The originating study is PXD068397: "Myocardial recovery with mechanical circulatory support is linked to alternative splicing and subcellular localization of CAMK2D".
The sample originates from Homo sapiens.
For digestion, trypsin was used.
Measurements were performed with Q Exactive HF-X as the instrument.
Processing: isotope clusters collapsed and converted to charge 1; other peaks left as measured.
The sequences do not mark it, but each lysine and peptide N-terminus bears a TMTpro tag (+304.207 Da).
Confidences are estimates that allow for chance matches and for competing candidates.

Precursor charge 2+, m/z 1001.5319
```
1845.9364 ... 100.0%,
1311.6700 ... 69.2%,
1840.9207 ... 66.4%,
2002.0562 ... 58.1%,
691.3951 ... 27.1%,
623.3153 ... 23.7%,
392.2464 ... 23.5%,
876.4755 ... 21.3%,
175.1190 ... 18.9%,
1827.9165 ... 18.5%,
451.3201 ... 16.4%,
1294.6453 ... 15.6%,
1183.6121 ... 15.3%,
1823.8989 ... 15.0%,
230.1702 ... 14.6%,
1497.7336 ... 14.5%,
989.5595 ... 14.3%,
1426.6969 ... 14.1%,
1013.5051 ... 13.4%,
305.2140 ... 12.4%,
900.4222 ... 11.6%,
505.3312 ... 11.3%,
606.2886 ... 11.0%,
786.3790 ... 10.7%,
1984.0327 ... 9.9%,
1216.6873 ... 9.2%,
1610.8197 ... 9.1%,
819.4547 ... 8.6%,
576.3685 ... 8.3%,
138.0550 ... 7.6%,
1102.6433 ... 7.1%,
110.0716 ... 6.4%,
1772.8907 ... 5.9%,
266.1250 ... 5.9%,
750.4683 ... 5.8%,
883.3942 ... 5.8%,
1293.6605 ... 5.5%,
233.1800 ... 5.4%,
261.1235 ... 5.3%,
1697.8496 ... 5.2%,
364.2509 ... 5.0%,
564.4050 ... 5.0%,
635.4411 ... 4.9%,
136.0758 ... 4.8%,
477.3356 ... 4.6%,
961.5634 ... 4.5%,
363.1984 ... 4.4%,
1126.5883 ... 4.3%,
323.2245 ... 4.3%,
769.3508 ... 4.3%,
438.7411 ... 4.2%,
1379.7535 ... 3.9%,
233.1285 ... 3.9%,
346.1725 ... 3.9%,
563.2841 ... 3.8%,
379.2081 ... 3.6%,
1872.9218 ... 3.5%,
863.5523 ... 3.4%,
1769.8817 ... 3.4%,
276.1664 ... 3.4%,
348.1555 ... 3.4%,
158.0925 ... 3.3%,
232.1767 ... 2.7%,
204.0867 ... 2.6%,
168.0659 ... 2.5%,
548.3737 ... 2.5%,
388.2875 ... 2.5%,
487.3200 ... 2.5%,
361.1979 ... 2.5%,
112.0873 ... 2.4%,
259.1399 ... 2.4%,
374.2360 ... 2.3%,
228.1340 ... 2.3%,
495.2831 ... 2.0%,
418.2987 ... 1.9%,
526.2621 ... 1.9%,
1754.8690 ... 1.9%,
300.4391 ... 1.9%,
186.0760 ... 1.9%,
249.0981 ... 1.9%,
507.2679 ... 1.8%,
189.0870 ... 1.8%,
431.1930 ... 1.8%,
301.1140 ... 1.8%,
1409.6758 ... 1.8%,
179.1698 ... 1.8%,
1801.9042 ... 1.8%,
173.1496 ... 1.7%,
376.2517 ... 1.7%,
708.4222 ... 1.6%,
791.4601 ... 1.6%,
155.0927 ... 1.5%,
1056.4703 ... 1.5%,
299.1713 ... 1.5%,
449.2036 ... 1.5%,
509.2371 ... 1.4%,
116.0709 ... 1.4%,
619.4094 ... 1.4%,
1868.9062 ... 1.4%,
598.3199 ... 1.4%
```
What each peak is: 175.12 = y(1) +R, 276.17 = y(2) +T, 363.20 = y(3) +S, 526.26 = y(4) +Y, 623.32 = y(5) +P, 786.38 = y(6) +Y, 900.42 = y(7) +N, 1013.51 = y(8) +I, 1126.59 = y(9) +I, 1183.61 = y(10) +G, 1311.67 = y(11) +Q, 1426.70 = y(12) +D, 1497.73 = y(13) +A, 1610.82 = y(14) +L, 392.25 = b(1) +S, 505.33 = b(2) +L, 576.37 = b(3) +A, 691.40 = b(4) +D, 819.45 = b(5) +Q, 876.48 = b(6) +G, 989.56 = b(7) +I, 1102.64 = b(8) +I, 1216.69 = b(9) +N, 1379.75 = b(10) +Y, 158.09 = y(1)-NH3, 259.14 = y(2)-NH3, 346.17 = y(3)-NH3, 509.24 = y(4)-NH3, 606.29 = y(5)-NH3, 769.35 = y(6)-NH3, 883.39 = y(7)-NH3, 1293.66 = y(11)-H2O, 1294.65 = y(11)-NH3, 1409.68 = y(12)-NH3, 487.32 = b(2)-H2O, 364.25 = a(1), 477.34 = a(2), 548.37 = a(3), 791.46 = a(5), 961.56 = a(7), 2002.06 = prec, 189.09 = internal-ST, 228.13 = internal-IN, 233.13 = internal-YP-CO, 261.12 = internal-YP, 299.17 = internal-QGI, 301.11 = internal-DQG, 348.16 = internal-PYS, 449.20 = internal-PYST, 112.09 = immonium R-NH3, 136.08 = immonium Y, 305.21 = whole tag
Assignment: SLADQGIINYPYSTR - very high, 99%
Modified residues: only the fixed ones
Monoisotopic mass: 2001.0492 Da
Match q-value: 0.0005
From protein: von Willebrand factor A domain-containing protein 8 (VWA8, A3KMH1)
Location: 964-978
Order not shown by the fragments: none